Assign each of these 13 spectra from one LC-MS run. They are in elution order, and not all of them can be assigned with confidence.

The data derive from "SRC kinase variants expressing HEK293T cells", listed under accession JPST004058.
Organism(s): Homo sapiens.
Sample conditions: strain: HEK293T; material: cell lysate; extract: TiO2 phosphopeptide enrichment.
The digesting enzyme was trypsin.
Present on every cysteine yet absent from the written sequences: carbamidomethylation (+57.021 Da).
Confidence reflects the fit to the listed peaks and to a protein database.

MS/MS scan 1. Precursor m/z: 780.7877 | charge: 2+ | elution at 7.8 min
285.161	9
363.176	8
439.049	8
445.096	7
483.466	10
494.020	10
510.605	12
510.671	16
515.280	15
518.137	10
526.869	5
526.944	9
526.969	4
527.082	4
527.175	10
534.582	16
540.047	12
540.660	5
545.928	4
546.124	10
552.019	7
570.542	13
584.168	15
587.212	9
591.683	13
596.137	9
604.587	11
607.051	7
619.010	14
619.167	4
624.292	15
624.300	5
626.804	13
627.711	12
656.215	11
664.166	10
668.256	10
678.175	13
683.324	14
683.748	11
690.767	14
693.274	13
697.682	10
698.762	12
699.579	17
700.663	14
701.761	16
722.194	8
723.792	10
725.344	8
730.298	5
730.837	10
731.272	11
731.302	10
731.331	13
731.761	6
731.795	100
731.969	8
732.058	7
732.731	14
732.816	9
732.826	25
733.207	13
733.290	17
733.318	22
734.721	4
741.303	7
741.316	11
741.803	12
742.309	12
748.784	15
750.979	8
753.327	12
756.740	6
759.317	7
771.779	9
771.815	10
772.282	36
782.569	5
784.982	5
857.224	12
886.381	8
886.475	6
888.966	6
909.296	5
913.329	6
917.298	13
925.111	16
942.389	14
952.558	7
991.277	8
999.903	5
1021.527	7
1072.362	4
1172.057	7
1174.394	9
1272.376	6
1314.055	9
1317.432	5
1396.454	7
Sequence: S(+79.97)RSES(+79.97)ETSTM(+15.99)AAK (0.30); else S(+79.97)RS(+79.97)ESETSTM(+15.99)AAK (0.25); else SRS(+79.97)ES(+79.97)ETSTM(+15.99)AAK (0.25)
Localization is not certain.
Ions assigned (best match):
| m/z | ion |
|---|---|
| 731.795 | parent-H3PO4²⁺ |
| 772.282 | parent-NH3²⁺ |
| 748.784 | parent-CH4SO²⁺ |
| 771.779 | parent-H2O²⁺ |
| 1174.394 | b(10)-H3PO4 |
| 363.176 | y(7)²⁺ |
| 725.344 | y(7) |
| 1396.454 | b(12)-H2O |
| 1272.376 | b(10) |
| 624.300 | y(6) |

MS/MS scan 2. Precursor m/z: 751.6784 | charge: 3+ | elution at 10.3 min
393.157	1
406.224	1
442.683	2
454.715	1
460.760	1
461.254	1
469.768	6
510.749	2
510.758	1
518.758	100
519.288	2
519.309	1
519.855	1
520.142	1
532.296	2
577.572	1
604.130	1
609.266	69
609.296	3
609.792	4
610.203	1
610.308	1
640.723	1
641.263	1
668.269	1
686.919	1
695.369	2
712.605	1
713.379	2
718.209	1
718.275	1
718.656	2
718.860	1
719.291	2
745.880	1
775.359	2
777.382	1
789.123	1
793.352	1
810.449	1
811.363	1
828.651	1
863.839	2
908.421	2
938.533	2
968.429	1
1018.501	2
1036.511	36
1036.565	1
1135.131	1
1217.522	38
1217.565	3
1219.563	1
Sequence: none found

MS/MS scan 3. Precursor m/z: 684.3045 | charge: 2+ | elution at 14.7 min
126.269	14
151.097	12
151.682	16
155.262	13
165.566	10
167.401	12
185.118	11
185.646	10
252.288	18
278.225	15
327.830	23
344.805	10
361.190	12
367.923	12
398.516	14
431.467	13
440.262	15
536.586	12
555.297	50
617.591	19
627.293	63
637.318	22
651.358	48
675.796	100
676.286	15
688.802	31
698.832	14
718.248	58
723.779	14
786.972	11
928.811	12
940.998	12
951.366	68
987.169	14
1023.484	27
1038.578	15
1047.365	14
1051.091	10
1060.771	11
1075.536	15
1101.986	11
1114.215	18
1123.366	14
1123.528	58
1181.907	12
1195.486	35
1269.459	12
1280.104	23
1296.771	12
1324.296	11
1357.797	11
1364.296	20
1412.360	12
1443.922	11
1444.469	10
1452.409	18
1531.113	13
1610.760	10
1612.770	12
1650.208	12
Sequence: DETY(+79.97)KPHLER (0.85)
Elemental formula: C56H87N16O22P
Ions assigned:
| m/z | ion |
|---|---|
| 675.796 | parent-NH3²⁺ |
| 951.366 | b(7) |
| 1123.528 | y(8) |
| 651.358 | y(5) |

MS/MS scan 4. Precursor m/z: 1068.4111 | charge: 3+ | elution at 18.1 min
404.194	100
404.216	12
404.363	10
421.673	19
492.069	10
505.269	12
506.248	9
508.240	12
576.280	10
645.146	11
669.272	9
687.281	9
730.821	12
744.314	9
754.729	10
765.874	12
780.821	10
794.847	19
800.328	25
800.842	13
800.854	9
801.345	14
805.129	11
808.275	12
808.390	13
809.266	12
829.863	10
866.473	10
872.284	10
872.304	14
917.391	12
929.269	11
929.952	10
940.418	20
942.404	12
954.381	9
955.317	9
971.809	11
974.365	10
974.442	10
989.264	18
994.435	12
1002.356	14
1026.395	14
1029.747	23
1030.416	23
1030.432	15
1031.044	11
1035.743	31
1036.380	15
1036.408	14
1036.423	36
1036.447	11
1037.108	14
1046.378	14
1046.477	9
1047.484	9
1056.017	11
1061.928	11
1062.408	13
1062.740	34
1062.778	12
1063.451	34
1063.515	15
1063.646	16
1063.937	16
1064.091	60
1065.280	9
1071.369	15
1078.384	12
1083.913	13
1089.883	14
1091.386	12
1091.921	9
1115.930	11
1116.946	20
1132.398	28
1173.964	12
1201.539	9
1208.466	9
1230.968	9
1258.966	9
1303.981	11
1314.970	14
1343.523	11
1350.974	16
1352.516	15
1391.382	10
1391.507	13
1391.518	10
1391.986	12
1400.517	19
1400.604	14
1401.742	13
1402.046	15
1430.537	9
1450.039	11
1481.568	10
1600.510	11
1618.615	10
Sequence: HSSNSSSGPVSSSSATQSS(+79.97)SSDVDS(+79.97)DATPCK (0.20); else HSSNSSSGPVSSSSATQSSSS(+79.97)DVDS(+79.97)DATPCK (0.20); else HSSNSSSGPVSSSSATQSSS(+79.97)SDVDS(+79.97)DATPCK (0.20); else HSSNSSSGPVSSSSATQS(+79.97)SSSDVDS(+79.97)DATPCK (0.05)
Localization is not certain.
Ions assigned (best match):
| m/z | ion |
|---|---|
| 404.194 | y(3) |
| 1062.740 | parent-NH3³⁺ |
| 1035.743 | parent-H3PO4³⁺ |
| 1132.398 | y(21)²⁺ |
| 940.418 | b(10) |
| 794.847 | b(17)²⁺ |
| 1400.517 | b(28)²⁺ |
| 1036.380 | y(19)-H2O²⁺ |
| 872.304 | y(15)²⁺ |
| 1391.507 | b(28)-H2O²⁺ |
| 1062.408 | parent-H2O³⁺ |
| 730.821 | b(16)²⁺ |
| 1391.986 | b(28)-NH3²⁺ |
| 808.275 | y(14)²⁺ |
| 1115.930 | b(23)²⁺ |
| 974.442 | y(9)-H3PO4 |
| 576.280 | y(5) |
| 829.863 | b(18)-NH3²⁺ |
| 1481.568 | y(29)-NH3²⁺ |
| 687.281 | b(7) |
| 955.317 | y(8)-H2O |
| 1258.966 | y(24)²⁺ |
| 1430.537 | y(13)-H3PO4 |
| 669.272 | b(7)-H2O |

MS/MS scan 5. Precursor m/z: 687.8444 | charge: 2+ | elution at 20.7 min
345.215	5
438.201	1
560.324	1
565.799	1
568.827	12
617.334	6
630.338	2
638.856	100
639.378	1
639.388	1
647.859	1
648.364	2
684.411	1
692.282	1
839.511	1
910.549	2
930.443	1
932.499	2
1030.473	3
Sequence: AS(+79.97)PEARPQIPTK (0.90)
Elemental formula: C56H96N17O21P
Ions assigned:
| m/z | ion |
|---|---|
| 638.856 | parent-H3PO4²⁺ |
| 568.827 | y(10)²⁺ |
| 345.215 | y(3) |
| 1030.473 | b(9) |
| 932.499 | b(9)-H3PO4 |
| 910.549 | y(8) |
| 565.799 | b(11)-H3PO4²⁺ |
| 839.511 | y(7) |
| 438.201 | b(5)-H3PO4 |
| 692.282 | b(6) |

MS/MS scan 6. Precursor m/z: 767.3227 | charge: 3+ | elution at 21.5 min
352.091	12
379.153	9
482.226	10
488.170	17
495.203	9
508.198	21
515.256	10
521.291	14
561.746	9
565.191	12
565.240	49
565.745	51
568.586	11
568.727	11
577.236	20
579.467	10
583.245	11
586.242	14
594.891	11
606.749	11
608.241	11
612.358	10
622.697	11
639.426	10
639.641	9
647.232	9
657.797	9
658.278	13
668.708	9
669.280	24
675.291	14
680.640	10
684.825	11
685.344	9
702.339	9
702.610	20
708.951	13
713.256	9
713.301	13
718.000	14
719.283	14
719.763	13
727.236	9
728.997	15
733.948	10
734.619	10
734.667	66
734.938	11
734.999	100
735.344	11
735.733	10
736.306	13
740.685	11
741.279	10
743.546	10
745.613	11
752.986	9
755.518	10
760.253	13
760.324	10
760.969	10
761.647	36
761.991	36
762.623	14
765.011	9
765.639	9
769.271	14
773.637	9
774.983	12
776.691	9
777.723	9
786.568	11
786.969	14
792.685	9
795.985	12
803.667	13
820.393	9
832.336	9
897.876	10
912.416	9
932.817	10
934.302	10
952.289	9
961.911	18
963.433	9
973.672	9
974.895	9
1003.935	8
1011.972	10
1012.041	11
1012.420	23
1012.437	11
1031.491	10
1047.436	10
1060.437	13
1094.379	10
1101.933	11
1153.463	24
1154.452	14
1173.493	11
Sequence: YNTEGRVS(+79.97)PSPS(+79.97)QESLSSSK (0.40); else YNTEGRVS(+79.97)PSPSQES(+79.97)LSSSK (0.20); else YNTEGRVS(+79.97)PS(+79.97)PSQESLSSSK (0.15)
Localization is not certain.
Ions assigned (best match):
| m/z | ion |
|---|---|
| 734.999 | parent-H3PO4³⁺ M+1 |
| 734.667 | parent-H3PO4³⁺ |
| 565.745 | y(10)²⁺ M+1 |
| 565.240 | y(10)²⁺ |
| 761.647 | parent-NH3³⁺ |
| 1153.463 | b(10)-H2O |
| 669.280 | b(12)-H3PO4²⁺ |
| 508.198 | b(4) |
| 577.236 | b(10)-H2O²⁺ |
| 521.291 | y(5) |
| 586.242 | b(10)²⁺ |
| 1154.452 | b(10)-NH3 |
| 1060.437 | y(19)-NH3²⁺ |
| 352.091 | internal-S(+79.97)PS |
| 1031.491 | y(10)-H3PO4 |
| 820.393 | b(7) |
| 912.416 | y(17)-H3PO4²⁺ |

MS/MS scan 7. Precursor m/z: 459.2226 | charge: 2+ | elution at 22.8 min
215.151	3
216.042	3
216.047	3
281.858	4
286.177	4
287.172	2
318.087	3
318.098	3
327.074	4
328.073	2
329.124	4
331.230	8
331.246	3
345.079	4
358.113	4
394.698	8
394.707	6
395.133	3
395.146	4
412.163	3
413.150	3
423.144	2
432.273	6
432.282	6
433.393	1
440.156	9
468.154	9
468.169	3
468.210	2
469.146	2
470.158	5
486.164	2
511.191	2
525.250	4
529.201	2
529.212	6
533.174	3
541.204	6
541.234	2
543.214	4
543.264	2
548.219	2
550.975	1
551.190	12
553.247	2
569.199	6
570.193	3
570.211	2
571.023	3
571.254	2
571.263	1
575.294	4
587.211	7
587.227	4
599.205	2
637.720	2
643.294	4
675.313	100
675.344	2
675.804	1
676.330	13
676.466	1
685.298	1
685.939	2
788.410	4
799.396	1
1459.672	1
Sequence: EIY(+79.97)TLAK (0.98)
Elemental formula: C39H65N8O15P
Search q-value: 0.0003
Ions assigned:
| m/z | ion |
|---|---|
| 675.313 | y(5) |
| 468.154 | b(3)-H2O |
| 394.698 | y(6)²⁺ |
| 587.211 | b(4) |
| 432.282 | y(4) |
| 569.199 | b(4)-H2O |
| 286.177 | internal-TLA |
| 216.042 | imm Y(ph) |
| 571.254 | internal-IY(+79.97)TL |
| 486.164 | b(3) |

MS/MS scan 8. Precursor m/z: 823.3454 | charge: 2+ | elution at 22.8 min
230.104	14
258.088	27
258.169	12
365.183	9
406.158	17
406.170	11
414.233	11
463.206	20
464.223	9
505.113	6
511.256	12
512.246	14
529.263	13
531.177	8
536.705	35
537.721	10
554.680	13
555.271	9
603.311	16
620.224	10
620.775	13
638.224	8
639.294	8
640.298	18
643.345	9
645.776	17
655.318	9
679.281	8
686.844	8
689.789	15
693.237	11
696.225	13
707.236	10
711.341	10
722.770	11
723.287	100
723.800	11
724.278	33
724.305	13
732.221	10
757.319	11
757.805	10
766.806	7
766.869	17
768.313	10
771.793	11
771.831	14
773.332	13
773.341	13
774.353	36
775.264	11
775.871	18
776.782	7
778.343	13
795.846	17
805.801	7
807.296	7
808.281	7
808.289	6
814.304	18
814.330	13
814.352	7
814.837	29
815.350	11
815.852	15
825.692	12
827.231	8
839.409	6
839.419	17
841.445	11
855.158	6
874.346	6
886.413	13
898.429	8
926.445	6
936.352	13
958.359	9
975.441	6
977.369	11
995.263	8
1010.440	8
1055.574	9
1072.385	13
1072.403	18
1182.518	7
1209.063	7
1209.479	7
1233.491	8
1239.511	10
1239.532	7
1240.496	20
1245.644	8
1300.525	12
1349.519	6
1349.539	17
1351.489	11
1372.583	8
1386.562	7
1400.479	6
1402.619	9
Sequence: ISPFEHQTY(+79.97)CQR (0.95)
Elemental formula: C68H101N20O24PS
Ions assigned:
| m/z | ion |
|---|---|
| 723.287 | y(10)²⁺ |
| 774.353 | parent-H3PO4²⁺ |
| 536.705 | y(7)²⁺ |
| 814.837 | parent-NH3²⁺ |
| 463.206 | y(3) |
| 1072.403 | y(7) |
| 814.330 | parent-H2O²⁺ |
| 711.341 | b(6) |
| 757.805 | y(11)-H2O²⁺ |
| 766.806 | y(11)²⁺ |
| 807.296 | y(5) |
| 839.409 | b(7) |
| 505.113 | internal-TY(+79.97)C |

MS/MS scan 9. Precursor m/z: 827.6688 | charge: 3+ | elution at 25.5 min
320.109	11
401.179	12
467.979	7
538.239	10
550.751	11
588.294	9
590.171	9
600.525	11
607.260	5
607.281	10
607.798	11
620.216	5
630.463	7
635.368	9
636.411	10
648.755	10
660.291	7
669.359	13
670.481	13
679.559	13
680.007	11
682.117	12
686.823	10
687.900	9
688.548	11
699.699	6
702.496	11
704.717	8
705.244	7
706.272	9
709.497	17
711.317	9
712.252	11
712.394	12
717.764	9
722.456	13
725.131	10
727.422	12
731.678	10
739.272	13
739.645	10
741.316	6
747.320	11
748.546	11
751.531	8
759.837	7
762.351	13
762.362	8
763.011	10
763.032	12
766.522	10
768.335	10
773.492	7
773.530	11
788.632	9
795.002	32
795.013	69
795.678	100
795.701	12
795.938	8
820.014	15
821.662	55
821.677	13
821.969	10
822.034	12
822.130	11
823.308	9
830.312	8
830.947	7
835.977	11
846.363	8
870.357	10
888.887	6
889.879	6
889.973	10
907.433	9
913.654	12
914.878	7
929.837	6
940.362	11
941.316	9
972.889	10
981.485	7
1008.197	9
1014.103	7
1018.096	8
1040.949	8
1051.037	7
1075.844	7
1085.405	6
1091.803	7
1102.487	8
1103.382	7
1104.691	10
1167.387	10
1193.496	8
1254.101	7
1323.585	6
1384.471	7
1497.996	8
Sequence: ERDHS(+79.97)PTPS(+79.97)VFNSDEERYR (0.30); else ERDHS(+79.97)PTPSVFNSDEERY(+79.97)R (0.30); else ERDHS(+79.97)PTPSVFNS(+79.97)DEERYR (0.20); else ERDHS(+79.97)PT(+79.97)PSVFNSDEERYR (0.10)
Localization is not certain.
Ions assigned (best match):
| m/z | ion |
|---|---|
| 795.013 | parent-H3PO4³⁺ |
| 821.662 | parent-H2O³⁺ |
| 401.179 | b(3) |
| 538.239 | b(4) |
| 1167.387 | b(9) |
| 705.244 | b(5) |
| 929.837 | b(15)²⁺ |
| 741.316 | y(11)²⁺ |
| 888.887 | y(14)²⁺ |
| 607.260 | b(5)-H3PO4 |

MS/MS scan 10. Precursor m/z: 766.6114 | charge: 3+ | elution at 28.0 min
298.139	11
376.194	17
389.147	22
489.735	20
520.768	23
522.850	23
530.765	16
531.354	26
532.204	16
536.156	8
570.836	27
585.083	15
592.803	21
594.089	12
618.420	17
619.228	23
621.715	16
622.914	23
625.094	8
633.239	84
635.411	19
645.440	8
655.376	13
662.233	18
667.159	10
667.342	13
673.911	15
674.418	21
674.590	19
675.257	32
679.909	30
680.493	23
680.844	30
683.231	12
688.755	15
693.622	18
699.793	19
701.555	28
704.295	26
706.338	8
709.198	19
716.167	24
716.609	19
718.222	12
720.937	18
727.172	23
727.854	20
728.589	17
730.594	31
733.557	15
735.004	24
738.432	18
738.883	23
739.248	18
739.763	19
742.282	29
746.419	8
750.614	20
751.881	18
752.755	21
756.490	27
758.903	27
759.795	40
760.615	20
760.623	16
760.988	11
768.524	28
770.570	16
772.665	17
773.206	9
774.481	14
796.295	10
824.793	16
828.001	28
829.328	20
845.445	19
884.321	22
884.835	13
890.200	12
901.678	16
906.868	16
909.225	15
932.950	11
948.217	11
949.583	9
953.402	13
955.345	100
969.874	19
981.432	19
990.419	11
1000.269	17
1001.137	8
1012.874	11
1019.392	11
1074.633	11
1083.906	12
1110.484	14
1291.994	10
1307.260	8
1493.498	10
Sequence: MEQPFYHDDSY(+79.97)TATGY(+79.97)GR (0.50); else MEQPFY(+79.97)HDDSYTATGY(+79.97)GR (0.30)
Localization is not certain.
Ions assigned (best match):
| m/z | ion |
|---|---|
| 955.345 | y(15)²⁺ |
| 633.239 | y(5) |
| 389.147 | b(3) |
| 760.615 | parent-H2O³⁺ |
| 824.793 | b(13)-NH3²⁺ |
| 683.231 | y(11)²⁺ |
| 1083.906 | y(17)²⁺ |
| 1019.392 | y(16)²⁺ |
| 1493.498 | b(11) |

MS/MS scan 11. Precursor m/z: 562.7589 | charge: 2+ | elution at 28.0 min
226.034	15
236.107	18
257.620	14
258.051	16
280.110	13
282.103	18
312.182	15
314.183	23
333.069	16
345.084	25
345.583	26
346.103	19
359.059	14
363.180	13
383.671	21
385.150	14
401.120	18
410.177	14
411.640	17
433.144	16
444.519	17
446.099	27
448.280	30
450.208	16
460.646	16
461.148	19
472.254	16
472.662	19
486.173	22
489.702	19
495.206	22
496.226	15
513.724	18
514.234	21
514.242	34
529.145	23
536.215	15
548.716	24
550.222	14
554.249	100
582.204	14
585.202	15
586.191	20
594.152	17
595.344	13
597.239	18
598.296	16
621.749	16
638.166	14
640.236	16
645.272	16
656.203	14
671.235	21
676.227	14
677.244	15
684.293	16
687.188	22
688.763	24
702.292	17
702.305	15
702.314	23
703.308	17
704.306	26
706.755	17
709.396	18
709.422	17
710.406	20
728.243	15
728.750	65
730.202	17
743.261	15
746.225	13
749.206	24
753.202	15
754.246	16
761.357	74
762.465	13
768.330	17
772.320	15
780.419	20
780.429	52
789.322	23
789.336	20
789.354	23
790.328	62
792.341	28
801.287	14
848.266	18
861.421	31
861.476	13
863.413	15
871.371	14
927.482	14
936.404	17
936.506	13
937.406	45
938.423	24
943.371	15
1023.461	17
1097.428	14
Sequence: TY(+79.97)ANFSITK (0.90)
Elemental formula: C48H74N11O18P
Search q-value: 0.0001
Ions assigned:
| m/z | ion |
|---|---|
| 554.249 | parent-NH3²⁺ |
| 780.429 | y(7) |
| 448.280 | y(4) |
| 345.084 | b(2) |
| 709.396 | y(6) |
| 1023.461 | y(8) |
| 677.244 | b(5) |
| 595.344 | y(5) |

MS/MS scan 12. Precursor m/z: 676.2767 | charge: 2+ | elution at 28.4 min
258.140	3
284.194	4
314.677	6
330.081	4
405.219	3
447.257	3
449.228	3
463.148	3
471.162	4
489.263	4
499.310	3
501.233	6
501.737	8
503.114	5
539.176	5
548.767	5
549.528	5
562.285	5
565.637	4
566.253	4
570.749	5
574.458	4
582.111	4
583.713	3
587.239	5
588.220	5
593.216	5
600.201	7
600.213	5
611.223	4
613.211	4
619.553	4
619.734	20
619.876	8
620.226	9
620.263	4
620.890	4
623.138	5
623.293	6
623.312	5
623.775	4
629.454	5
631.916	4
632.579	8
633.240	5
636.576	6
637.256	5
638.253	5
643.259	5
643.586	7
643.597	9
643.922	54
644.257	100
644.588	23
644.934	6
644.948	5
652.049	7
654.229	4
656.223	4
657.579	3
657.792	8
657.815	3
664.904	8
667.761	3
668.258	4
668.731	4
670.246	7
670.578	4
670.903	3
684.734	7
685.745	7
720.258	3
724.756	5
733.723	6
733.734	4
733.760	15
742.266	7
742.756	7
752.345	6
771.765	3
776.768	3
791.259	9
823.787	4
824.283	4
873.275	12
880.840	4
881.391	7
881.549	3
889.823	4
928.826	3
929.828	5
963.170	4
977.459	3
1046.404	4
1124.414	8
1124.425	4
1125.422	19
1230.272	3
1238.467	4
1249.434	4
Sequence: INY(+79.97)EESMMVR (0.90)
Elemental formula: C53H87N14O21PS2
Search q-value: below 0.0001
Ions assigned:
| m/z | ion |
|---|---|
| 619.734 | y(9)²⁺ |
| 1124.414 | y(8) |
| 881.391 | y(7) |
| 600.201 | b(4) |
| 623.293 | y(5) |
| 752.345 | y(6) |
| 471.162 | b(3) |
| 1238.467 | y(9) |
| 668.258 | parent-NH3²⁺ M+1 |
| 611.223 | y(9)-NH3²⁺ |
| 667.761 | parent-NH3²⁺ |

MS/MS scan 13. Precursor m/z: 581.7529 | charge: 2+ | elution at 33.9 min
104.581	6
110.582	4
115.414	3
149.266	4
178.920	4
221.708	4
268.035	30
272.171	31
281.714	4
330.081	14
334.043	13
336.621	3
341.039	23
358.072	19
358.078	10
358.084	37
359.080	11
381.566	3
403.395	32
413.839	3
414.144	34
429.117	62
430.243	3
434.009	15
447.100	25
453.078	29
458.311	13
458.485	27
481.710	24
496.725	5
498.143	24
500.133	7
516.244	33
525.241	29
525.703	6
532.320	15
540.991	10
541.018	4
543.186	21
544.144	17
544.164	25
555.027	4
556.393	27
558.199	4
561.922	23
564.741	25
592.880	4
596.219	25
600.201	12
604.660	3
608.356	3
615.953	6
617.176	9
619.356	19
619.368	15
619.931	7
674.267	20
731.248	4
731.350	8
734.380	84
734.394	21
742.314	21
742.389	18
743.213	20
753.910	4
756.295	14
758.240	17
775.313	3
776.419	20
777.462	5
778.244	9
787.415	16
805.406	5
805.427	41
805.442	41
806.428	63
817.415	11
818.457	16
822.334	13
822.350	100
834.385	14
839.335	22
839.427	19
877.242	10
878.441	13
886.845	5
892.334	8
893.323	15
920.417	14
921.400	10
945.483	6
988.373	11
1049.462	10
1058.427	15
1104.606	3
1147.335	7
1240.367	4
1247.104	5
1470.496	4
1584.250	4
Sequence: NY(+79.97)ADSFLPR (0.99)
Elemental formula: C49H72N13O18P
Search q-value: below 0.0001
Ions assigned:
| m/z | ion |
|---|---|
| 734.380 | y(6) |
| 429.117 | b(3) |
| 805.427 | y(7) |
| 272.171 | y(2) |
| 619.356 | y(5) |
| 544.144 | b(4) |
| 787.415 | y(7)-H2O |
| 532.320 | y(4) |
| 330.081 | a(2) |
| 988.373 | b(8) |
| 358.078 | b(2) |
| 778.244 | b(6) |